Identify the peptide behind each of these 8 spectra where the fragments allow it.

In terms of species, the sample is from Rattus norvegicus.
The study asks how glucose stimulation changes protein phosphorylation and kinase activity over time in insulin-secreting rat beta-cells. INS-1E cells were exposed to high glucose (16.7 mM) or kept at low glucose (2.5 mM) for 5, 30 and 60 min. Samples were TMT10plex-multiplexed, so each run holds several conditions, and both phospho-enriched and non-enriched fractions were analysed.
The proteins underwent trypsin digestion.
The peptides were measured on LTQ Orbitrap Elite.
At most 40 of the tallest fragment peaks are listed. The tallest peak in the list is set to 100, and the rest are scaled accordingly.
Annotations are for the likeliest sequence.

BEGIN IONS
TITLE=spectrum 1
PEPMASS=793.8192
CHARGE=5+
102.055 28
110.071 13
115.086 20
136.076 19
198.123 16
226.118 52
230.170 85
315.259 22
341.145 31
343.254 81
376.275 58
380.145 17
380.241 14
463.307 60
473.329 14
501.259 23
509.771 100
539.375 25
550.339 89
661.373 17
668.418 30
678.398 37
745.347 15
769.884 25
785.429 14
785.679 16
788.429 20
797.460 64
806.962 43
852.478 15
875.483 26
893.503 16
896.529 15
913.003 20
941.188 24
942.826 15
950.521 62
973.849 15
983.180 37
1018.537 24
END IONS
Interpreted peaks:
imm. E: 102.055
PQ-CO internal: 198.123
PQ internal: 226.118
tag ion: 230.170
a1: 315.259
PQD internal: 341.145
b1: 343.254
y1: 376.275
y2: 463.307
y7-NH3++: 501.259
y7++: 509.771
b3: 539.375
y3: 550.339
y4-NH3: 661.373
b4: 668.418
y4: 678.398
b5: 797.460
b10++: 806.962
b17+++: 852.478
b6: 896.529
b12++: 913.003
b20+++: 983.180
y7: 1018.537
Hits:
1. (+229.16)-LPVEEVEETK(+229.16)PDSAQSK(+229.16)S(+79.97)PQPQDQSSK(+229.16) (60%)
2. (+229.16)-LPVEEVEETK(+229.16)PDSAQS(+79.97)K(+229.16)SPQPQDQSSK(+229.16) (20%)
3. (+229.16)-LPVEEVEETK(+229.16)PDS(+79.97)AQSK(+229.16)SPQPQDQSSK(+229.16) (15%)
The fragments leave the site open.
Taxon: Rattus norvegicus

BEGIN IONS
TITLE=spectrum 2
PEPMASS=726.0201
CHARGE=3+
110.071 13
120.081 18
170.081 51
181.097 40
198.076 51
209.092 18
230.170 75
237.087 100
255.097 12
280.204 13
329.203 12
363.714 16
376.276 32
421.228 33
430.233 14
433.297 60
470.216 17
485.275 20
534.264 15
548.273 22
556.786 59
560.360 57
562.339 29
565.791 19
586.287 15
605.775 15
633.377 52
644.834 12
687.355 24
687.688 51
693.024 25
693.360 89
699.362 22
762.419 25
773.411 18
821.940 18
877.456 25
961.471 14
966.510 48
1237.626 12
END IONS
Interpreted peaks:
imm. F: 120.081
tag ion: 230.170
b3++: 329.203
b4-H3PO4++: 363.714
y1: 376.276
b5-H3PO4++: 421.228
y2: 433.297
b5++: 470.216
b8-H3PO4++: 556.786
y3: 562.339
b8++: 605.775
y4: 633.377
precursor-H3PO4+++: 693.360
y5: 762.419
y7: 966.510
y10: 1237.626
Hits:
1. (+229.16)-RRDS(+79.97)DGVDGFEAEGK(+229.16) (99%)
Mods: a TMT 6/10/11-plex tag on the N-terminus, phosphorylation on S4 and a TMT 6/10/11-plex tag on K15
Cleavages seen: 8 of 14
Taxon: Rattus norvegicus
Residues whose order the peaks leave open: R1-D3, S4-D5, G6-D8, G9-F10

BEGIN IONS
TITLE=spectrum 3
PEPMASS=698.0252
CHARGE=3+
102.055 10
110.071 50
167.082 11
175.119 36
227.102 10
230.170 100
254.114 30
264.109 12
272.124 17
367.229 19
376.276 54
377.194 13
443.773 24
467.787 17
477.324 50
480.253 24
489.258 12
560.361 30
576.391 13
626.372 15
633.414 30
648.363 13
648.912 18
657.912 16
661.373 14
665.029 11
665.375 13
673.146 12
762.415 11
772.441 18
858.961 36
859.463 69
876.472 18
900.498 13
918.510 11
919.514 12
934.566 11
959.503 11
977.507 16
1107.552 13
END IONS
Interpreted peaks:
imm. E: 102.055
tag ion: 230.170
y1: 376.276
y2: 477.324
y3: 576.391
y4: 633.414
b5: 661.373
b6: 762.415
y7-H3PO4: 918.510
y7-H3PO4 13C: 919.514
b8-H2O: 959.503
b8: 977.507
Hits:
1. (+229.16)-SLSGSTNTVS(+79.97)SEGVTK(+229.16) (55%)
2. (+229.16)-SLSGSTNTVSS(+79.97)EGVTK(+229.16) (40%)
The fragments leave the site open.
Taxon: Rattus norvegicus

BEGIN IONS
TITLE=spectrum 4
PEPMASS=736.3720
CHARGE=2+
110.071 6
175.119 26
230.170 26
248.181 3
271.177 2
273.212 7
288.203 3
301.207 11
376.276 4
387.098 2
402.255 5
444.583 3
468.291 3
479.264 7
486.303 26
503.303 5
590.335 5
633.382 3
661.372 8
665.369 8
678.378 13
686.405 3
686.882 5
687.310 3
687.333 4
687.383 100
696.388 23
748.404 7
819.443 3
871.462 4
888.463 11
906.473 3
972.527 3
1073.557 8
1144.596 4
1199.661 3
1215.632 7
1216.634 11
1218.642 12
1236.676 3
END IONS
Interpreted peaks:
y1: 175.119
tag ion: 230.170
y2-NH3: 271.177
a1: 273.212
y2: 288.203
b1: 301.207
b2: 402.255
y4-H2O: 468.291
y4: 486.303
b3: 503.303
b4: 590.335
b5: 661.372
precursor-H3PO4++: 687.383
b6: 748.404
b7: 819.443
y9-H3PO4: 871.462
b8-H3PO4: 888.463
y11-H3PO4: 1073.557
Hits:
1. (+229.16)-ATTSASAS(+79.97)PTLR (98%)
Mods: a TMT 6/10/11-plex tag on the N-terminus and phosphorylation on S8
Cleavages seen: 10 of 11
Taxon: Rattus norvegicus
Residues whose order the peaks leave open: P9-T10

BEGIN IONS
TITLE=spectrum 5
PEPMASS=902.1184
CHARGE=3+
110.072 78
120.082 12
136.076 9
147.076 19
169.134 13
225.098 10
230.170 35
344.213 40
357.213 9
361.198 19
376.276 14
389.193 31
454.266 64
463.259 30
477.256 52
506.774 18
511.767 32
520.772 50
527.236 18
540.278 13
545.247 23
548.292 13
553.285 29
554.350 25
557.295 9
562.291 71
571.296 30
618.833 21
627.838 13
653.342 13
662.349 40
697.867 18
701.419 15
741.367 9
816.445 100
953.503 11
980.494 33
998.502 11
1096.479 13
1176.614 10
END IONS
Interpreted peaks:
imm. H: 110.072
imm. F: 120.082
y1: 147.076
HS internal: 225.098
tag ion: 230.170
b1: 344.213
y3: 357.213
PGPH internal: 389.193
y4: 454.266
b6++: 477.256
b7-H2O++: 511.767
b7++: 520.772
b3: 554.350
b8-H2O++: 562.291
b8++: 571.296
b9-H2O++: 618.833
b9++: 627.838
b10-H2O++: 662.349
b11-H2O++: 697.867
b4: 701.419
b5: 816.445
b6: 953.503
y10-H3PO4: 998.502
y10: 1096.479
Hits:
1. (+229.16)-NPLFDHSTLSAPVPGPHSS(+79.97)PPLQ (70%)
2. (+229.16)-NPLFDHSTLSAPVPGPHS(+79.97)SPPLQ (15%)
3. (+229.16)-NPLFDHS(+79.97)TLSAPVPGPHSSPPLQ (5%)
4. (+229.16)-NPLFDHSTLS(+79.97)APVPGPHSSPPLQ (5%)
The fragments leave the site open.
Taxon: Rattus norvegicus

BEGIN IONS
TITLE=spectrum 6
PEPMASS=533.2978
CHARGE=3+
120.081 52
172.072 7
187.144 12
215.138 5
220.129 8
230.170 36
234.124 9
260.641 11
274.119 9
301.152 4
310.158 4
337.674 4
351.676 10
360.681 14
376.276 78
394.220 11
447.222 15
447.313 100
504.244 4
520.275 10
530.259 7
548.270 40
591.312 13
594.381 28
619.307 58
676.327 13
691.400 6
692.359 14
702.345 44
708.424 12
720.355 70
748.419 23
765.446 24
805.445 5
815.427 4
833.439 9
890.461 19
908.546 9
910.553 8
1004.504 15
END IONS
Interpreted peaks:
imm. F: 120.081
GN internal: 172.072
TL-CO internal: 187.144
TL internal: 215.138
tag ion: 230.170
y1: 376.276
b2: 447.222
y2: 447.313
a3: 520.275
b3-H2O: 530.259
b3: 548.270
a4: 591.312
y3: 594.381
b4: 619.307
y4-NH3: 691.400
a5: 692.359
b5-H2O: 702.345
y4: 708.424
b5: 720.355
y5-NH3: 748.419
y5: 765.446
a6: 805.445
b6-H2O: 815.427
b6: 833.439
b7: 890.461
b8: 1004.504
Hits:
1. (+229.16)-GC(+57.02)TATLGNFAK(+229.16) (99%)
Mods: a TMT 6/10/11-plex tag on the N-terminus, carbamidomethylation on C2 and a TMT 6/10/11-plex tag on K11
Cleavages seen: 9 of 10
Residues whose order the peaks leave open: G1-C2

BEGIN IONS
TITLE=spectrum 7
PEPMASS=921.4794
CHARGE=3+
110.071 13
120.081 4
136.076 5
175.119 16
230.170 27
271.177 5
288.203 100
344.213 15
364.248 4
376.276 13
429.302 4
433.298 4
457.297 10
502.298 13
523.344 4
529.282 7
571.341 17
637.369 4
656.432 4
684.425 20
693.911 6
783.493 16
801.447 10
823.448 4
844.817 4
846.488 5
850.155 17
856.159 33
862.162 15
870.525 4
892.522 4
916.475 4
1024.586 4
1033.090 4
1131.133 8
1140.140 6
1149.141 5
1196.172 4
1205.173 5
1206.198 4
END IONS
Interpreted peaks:
y1: 175.119
tag ion: 230.170
y2-NH3: 271.177
y2: 288.203
b1: 344.213
a2: 429.302
b2: 457.297
y4: 502.298
b3: 571.341
y9++: 637.369
a4: 656.432
b4: 684.425
y10++: 693.911
b5: 783.493
y7: 801.447
b6: 870.525
y8: 916.475
Hits:
1. (+229.16)-NLNLVSS(+79.97)TAS(+79.97)IK(+229.16)DLADVDLR (50%)
2. (+229.16)-NLNLVSST(+79.97)AS(+79.97)IK(+229.16)DLADVDLR (25%)
3. (+229.16)-NLNLVSS(+79.97)T(+79.97)ASIK(+229.16)DLADVDLR (20%)
The fragments leave the site open.

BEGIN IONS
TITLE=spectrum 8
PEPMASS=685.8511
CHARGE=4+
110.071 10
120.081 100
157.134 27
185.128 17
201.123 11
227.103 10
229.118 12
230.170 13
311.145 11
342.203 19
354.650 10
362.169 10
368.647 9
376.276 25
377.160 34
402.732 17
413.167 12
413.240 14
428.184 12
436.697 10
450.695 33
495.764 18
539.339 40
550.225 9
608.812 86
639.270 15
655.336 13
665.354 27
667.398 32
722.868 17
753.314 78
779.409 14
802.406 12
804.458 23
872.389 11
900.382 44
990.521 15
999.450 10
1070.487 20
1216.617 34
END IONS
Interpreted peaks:
imm. H: 110.071
imm. F: 120.081
AI-CO internal: 157.134
AI internal: 185.128
LD-CO internal: 201.123
PE internal: 227.103
LD internal: 229.118
tag ion: 230.170
ILD internal: 342.203
y1: 376.276
y4++: 402.732
PEGE internal: 413.167
AILD internal: 413.240
y6++: 495.764
y2: 539.339
PEGEH internal: 550.225
y8++: 608.812
b3: 639.270
b4-H3PO4: 655.336
y9++: 665.354
y3: 667.398
y10++: 722.868
b4: 753.314
y11++: 779.409
b5-H3PO4: 802.406
y4: 804.458
a5: 872.389
b5: 900.382
y6: 990.521
b6: 999.450
b7: 1070.487
y8: 1216.617
Hits:
1. (+229.16)-S(+79.97)QNNFVAILDLPEGEHQYK(+229.16) (99%)
Mods: a TMT 6/10/11-plex tag on the N-terminus, phosphorylation on S1 and a TMT 6/10/11-plex tag on K19
Cleavages seen: 14 of 18
Taxon: Rattus norvegicus
Residues whose order the peaks leave open: S1-N3, P12-E13, G14-E15